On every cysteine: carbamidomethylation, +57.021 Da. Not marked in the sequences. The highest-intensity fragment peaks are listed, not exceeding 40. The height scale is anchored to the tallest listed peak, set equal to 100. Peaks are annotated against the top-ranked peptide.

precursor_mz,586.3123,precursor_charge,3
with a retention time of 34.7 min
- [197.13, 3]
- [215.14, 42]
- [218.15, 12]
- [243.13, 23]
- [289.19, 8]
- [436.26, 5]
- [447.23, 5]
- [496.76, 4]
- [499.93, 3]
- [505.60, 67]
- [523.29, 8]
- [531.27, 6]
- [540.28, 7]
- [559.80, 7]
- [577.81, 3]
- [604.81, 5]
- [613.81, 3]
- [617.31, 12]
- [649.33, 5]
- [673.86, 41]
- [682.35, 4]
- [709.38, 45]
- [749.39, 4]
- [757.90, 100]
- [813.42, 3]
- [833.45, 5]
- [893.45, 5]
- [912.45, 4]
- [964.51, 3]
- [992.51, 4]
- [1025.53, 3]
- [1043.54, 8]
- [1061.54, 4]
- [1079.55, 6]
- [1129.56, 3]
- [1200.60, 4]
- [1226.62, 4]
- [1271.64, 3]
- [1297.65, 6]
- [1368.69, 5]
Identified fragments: 218.15 y2 +AK, 289.19 y3 +A, 436.26 y4 +F, 523.29 y5 +S, 833.45 y8 +PNV, 559.80 y10(2+) +RE, 617.31 y11(2+) +D, 673.86 y12(2+) +L, 709.38 y13(2+) +A, 757.90 y14(2+) +P, 505.60 y14(3+), 243.13 b2 +LE, 749.39 y14-17(2+), 813.42 y15-18(2+), 215.14 a2, 682.35 internal PALDRE
Top hit: LEPALDREPNVSFAAK
Confidence: 0.99
PTMs: none
Share of listed intensity explained: 79%
Backbone bonds with an ion: 10 of 15
Protein match: Dihydrolipoyllysine-residue acetyltransferase component of pyruvate dehydrogenase complex, mitochondrial (CTHT_0032020, G0S4X6)
Location: 168-183
Precursor neutral mass: 1755.915 Da

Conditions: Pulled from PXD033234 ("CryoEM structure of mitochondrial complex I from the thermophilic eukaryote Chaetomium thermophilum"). Biological source: Thermochaetoides thermophila. Mitochondrial complex I was purified from the thermophilic fungus Chaetomium thermophilum for a cryo-EM structure study. A single proteomic run checks the protein composition of the purified complex. Conditions of this sample: material: purified mitochondrial complex I. Proteins were digested with trypsin. Run on Orbitrap Fusion Lumos, fragmented with HCD.